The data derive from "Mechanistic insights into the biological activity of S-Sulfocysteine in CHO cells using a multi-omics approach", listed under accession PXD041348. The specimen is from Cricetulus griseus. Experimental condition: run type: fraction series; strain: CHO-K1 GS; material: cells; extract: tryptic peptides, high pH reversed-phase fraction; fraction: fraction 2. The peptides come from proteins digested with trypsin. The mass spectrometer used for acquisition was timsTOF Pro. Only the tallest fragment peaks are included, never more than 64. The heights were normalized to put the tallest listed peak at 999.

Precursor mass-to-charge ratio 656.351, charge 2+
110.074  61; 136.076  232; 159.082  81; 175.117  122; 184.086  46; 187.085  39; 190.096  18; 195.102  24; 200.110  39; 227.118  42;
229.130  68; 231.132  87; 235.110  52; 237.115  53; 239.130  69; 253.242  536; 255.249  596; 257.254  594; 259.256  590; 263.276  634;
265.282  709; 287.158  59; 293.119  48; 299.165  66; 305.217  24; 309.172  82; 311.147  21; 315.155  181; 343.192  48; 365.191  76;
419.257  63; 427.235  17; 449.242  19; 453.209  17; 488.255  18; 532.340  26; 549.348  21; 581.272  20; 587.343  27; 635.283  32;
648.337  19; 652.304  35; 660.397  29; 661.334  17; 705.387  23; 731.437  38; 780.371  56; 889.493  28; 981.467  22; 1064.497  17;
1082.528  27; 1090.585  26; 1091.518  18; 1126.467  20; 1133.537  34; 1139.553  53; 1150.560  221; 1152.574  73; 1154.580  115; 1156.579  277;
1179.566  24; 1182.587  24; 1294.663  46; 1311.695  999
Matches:
1. [+304.2071]-NLQAQYDR: probable
Chemical formula: C50[13C]7H91N15[15N]2O18
Theoretical neutral mass: 1310.6904 Da
Intensity explained: 21%
Bonds covered: 6 of 7
Precursor neutral mass: 1310.687 Da
Fragment ions: 136.076 [imm. Y]; 175.117 [y1]; 419.257 [b1]; 453.209 [y3]; 532.340 [b2]; 581.272 [y4]; 635.283 [y5-NH3]; 652.304 [y5]; 660.397 [b3]; 731.437 [b4]; 780.371 [y6]; 1311.695 [precursor]